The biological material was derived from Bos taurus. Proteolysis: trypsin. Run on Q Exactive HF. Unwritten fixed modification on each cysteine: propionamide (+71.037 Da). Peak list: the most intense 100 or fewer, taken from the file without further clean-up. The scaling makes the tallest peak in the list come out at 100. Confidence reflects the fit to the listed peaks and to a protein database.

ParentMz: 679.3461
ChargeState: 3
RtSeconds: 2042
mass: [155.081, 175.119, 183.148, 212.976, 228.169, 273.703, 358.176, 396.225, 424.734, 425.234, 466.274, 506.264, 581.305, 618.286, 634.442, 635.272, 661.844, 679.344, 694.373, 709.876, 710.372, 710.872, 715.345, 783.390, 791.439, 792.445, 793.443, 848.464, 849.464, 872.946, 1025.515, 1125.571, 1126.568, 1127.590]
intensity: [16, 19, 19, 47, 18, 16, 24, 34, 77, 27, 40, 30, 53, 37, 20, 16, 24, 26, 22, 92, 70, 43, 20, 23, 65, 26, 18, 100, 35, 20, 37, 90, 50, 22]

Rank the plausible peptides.
VKQDM[Oxidation]PPVGGYGPIDYKR (high)

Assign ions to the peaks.
ion	m/z
y(7)	848.464
y(13) 2+	709.876
y(10)	1125.571
y(7) 2+	424.734
y(13) 2+ isotope	710.372
y(6)	791.439
y(4)	581.305
y(10) isotope	1126.568
y(13) 2+ 2nd isotope	710.872
y(3)	466.274
b(5)	618.286
b(10)	1025.515
y(7) isotope	849.464
y(6) 2+	396.225
y(8) 2+	506.264
y(7) 2+ isotope	425.234
y(6) isotope	792.445
parent 3+	679.344
b(6) 2+	358.176
y(14) 2+	783.390
b(6)	715.345
y(1)	175.119
y(6) 2nd isotope	793.443
b(2)	228.169
GP internal	155.081

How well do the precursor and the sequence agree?
Expected m/z 679.3472; deviation -1.6 ppm.

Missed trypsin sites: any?
Count: 2. Location: after K2 and K17.

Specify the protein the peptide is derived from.
NADH dehydrogenase [ubiquinone] 1 alpha subcomplex subunit 13 (NDUFA13, Q95KV7), residues 6 to 23; number of other genes with the same peptide: 1.

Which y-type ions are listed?
y1, y3, y4, y6, y7, y8, y10, y13 and y14.